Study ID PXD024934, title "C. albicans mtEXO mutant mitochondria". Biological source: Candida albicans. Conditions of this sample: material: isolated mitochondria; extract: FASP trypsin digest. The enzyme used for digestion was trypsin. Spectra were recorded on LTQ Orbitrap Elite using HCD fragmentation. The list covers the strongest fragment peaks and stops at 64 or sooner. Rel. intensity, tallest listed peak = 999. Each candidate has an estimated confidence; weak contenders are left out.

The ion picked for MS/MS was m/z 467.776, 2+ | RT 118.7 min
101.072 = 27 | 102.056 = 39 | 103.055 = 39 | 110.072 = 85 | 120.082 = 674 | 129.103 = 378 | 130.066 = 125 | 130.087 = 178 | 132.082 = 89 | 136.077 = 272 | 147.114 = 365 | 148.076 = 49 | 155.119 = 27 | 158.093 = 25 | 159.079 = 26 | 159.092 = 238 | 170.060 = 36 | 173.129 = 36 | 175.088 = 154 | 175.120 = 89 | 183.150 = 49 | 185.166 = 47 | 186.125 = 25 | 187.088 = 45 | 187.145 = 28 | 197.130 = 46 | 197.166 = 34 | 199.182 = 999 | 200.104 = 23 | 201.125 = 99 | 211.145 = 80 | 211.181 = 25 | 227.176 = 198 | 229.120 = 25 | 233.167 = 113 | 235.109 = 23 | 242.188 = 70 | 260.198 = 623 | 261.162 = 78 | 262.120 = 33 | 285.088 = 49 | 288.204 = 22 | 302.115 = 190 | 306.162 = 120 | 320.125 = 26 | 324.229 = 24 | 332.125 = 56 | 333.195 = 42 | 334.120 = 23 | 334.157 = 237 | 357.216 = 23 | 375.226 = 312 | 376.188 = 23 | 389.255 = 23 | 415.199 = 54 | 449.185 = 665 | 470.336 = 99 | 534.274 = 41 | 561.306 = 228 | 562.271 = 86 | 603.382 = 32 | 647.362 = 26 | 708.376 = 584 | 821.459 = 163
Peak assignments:
y(1)	147.114
y(2)	260.198
y(3)	375.226
y(4)	561.306
y(5)	708.376
y(6)	821.459
b(2)	227.176
y(1)-H2O	129.103
y(1)-NH3	130.087
y(2)-H2O	242.188
y(3)-H2O	357.216
a(2)	199.182
internal-DL-CO	201.125
internal-DL	229.120
internal-IF-CO	233.167
internal-IF	261.162
internal-WD	302.115
internal-FW-CO	306.162
internal-FW	334.157
internal-WDL	415.199
internal-FWD	449.185
internal-IFWD	562.271
Imm-F	120.082
Imm-W	159.092
Peptide: IIFWDLK
Conf.: 0.99
Mods: none | Molecular formula: C48H71N9O10 | Bonds covered: 6 of 6 | Protein: Ume1p (UME1, A0A1D8PRH3) | Position in protein: 369-375